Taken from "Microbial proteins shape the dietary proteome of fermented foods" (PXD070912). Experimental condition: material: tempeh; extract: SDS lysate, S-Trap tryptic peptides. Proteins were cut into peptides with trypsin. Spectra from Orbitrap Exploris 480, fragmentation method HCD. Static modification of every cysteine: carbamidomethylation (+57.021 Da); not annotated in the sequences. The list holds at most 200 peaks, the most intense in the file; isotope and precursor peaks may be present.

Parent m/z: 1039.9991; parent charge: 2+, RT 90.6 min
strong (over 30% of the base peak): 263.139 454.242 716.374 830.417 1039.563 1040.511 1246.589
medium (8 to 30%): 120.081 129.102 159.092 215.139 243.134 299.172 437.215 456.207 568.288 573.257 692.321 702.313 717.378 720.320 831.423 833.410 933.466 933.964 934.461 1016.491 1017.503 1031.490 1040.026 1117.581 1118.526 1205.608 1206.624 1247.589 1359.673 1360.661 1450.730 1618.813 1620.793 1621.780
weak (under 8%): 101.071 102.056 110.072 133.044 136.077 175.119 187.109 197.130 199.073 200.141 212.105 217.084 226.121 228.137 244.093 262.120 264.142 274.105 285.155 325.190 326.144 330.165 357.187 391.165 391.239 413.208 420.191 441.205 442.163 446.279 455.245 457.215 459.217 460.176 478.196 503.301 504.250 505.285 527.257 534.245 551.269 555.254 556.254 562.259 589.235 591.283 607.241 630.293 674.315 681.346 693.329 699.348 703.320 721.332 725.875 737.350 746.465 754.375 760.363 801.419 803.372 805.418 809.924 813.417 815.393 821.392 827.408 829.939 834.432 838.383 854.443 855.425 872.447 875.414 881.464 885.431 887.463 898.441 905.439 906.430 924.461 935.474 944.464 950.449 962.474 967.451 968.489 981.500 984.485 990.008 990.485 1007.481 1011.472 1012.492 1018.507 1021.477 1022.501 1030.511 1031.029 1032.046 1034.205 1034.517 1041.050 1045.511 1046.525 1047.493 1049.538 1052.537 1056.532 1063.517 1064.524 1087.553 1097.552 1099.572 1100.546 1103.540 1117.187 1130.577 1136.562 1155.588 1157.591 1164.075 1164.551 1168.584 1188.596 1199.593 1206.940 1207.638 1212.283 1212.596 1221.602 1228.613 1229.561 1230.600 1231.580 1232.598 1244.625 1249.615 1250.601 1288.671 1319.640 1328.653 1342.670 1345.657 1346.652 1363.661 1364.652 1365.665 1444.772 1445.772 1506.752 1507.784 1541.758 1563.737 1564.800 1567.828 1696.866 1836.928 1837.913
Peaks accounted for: 263.139: y2+ +PF | 391.239: y3+ +K | 505.285: y4+ +N | 716.374: y6+ +PN | 830.417: y7+ +N | 1016.491: y8+ +W | 1246.589: y10+ +ET | 1359.673: y11+ +I | 1506.752: y12+ +F | 1563.737: y13+ +G | 1620.793: y14+ +G | 875.414: y15++ +E | 243.134: b2+ +IE | 330.165: b3+ +S | 459.217: b4+ +E | 573.257: b6+ +GG | 720.320: b7+ +F | 833.410: b8+ +I | 1063.517: b10+ +ET | 699.348: y6-NH3+ | 1229.561: y10-NH3+ | 1342.670: y11-NH3+ | 441.205: b4-H2O+ | 702.313: b7-H2O+ | 815.393: b8-H2O+ | 1231.580: b11-H2O+ | 215.139: a2+ | 1031.490: parent-NH3++ | 199.073: int(ES-H2O) | 212.105: int(NP) | 217.084: int(ES) | 244.093: int(EGG) | 262.120: int(GGF) | 274.105: int(SEG) | 326.144: int(NPN) | 357.187: int(NNK) | 391.165: int(EGGF) | 454.242: int(PNNK) | 102.056: imm. E | 120.081: imm. F | 159.092: imm. W | 264.142: y2+ 13C | 455.245: int(PNNK) 13C | 703.320: b7-H2O+ 13C | 717.378: y6+ 13C | 831.423: y7+ 13C | 1017.503: y8+ 13C | 1018.507: y8+ 13C2 | 1064.524: b10+ 13C | 1247.589: y10+ 13C
Match: IESEGGFIETWNPNNKPF
Conf.: confident
Modifications: none
Elemental formula: C95H135N23O30
Theoretical neutral mass: 2077.9745 Da
Explained intensity: 38%
Bonds covered: 13 of 17
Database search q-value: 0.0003
Neutral mass: 2077.984 Da
Cleavage: one end was not made by the enzyme